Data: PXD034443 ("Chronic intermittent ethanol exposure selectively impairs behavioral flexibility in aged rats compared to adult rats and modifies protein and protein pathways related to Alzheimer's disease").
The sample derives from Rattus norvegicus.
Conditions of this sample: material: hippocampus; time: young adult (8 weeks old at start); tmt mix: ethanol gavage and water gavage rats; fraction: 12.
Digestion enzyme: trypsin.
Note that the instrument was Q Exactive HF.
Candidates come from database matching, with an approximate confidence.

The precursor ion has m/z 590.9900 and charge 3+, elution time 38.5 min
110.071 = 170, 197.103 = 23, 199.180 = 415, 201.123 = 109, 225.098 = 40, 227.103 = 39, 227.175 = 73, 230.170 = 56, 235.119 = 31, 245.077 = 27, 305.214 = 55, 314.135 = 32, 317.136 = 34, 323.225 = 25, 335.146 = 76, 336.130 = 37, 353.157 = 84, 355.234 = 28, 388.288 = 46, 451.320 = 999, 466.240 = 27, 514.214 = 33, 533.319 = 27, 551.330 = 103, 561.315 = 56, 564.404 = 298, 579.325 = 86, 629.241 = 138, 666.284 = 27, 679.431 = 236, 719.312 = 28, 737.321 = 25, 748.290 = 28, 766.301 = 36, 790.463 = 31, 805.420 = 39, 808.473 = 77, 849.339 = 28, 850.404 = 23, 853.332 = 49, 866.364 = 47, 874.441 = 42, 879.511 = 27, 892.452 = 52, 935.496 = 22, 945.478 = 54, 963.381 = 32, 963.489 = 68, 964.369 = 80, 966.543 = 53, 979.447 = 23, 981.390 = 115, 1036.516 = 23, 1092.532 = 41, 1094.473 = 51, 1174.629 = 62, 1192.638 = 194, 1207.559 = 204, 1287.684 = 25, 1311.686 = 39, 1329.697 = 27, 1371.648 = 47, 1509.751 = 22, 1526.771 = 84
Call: LIQSHPESAEDLK(tmtpro) (confidence 0.99)
Calculated mass: 1769.9484 Da
Precursor error: -0.1 ppm
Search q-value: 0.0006
Measured neutral mass: 1769.948 Da
Ion assignments: 110.071 is imm. H, 197.103 is SH-CO internal, 199.180 is a2, 225.098 is SH internal, 227.103 is PE internal, 227.175 is b2, 235.119 is HP internal, 245.077 is ED internal, 305.214 is cleaved tag, 314.135 is PES internal, 335.146 is QSH-H2O internal, 353.157 is QSH internal, 355.234 is b3, 451.320 is y1, 466.240 is IQSH internal, 514.214 is PESAE internal, 551.330 is a5, 561.315 is b5-H2O, 564.404 is y2, 579.325 is b5, 629.241 is PESAED internal, 679.431 is y3, 790.463 is y4-H2O, 805.420 is b7, 808.473 is y4, 874.441 is b8-H2O, 879.511 is y5, 892.452 is b8, 935.496 is a9, 945.478 is b9-H2O, 963.489 is b9, 966.543 is y6, 1092.532 is b10, 1174.629 is y8-H2O, 1192.638 is y8, 1207.559 is b11, 1311.686 is y9-H2O, 1329.697 is y9, 1526.771 is y11-H2O